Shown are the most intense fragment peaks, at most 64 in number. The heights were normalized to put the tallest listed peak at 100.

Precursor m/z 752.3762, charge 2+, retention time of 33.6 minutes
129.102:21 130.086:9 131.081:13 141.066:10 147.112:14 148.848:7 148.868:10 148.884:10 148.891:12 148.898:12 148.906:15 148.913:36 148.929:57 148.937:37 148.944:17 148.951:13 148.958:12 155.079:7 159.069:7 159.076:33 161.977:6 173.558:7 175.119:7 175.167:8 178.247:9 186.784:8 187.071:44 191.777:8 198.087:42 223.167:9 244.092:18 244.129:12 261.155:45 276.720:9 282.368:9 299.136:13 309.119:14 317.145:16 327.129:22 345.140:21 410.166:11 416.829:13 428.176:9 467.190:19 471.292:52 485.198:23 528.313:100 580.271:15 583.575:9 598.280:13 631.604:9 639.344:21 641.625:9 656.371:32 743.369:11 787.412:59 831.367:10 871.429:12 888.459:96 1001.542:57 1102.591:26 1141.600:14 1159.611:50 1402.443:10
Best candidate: GTGEGTLTMQGPLNK
Match confidence: very high, 99%
Mods: none
Chemical formula: C62H106N18O23S
Mass error: -1.4 ppm
Explained intensity: 66%
Bond coverage: 11 of 14
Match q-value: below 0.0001
Measured neutral mass: 1502.738 Da
Marked peaks:
- y1, 147.112
- y2, 261.155
- y4, 471.292
- y5, 528.313
- y6, 656.371
- y7, 787.412
- y8, 888.459
- y9, 1001.542
- y10, 1102.591
- y11, 1159.611
- b2, 159.076
- b4, 345.140
- y1-H2O, 129.102
- y1-NH3, 130.086
- y2-NH3, 244.129
- y6-NH3, 639.344
- y8-NH3, 871.429
- y11-H2O, 1141.600
- b2-H2O, 141.066
- b3-H2O, 198.087
- b4-H2O, 327.129
- b6-H2O, 485.198
- b7-H2O, 598.280
- a2, 131.081
- a4, 317.145
- p-H2O++, 743.369
- internal GP, 155.079
- internal GE, 187.071
- internal GEG, 244.092

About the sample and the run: Organism: Prevotella intermedia ATCC 25611 = DSM 20706. Recorded for this sample: strain: ATCC 25611. Protease used: trypsin. For these measurements the instrument was Orbitrap Fusion Lumos.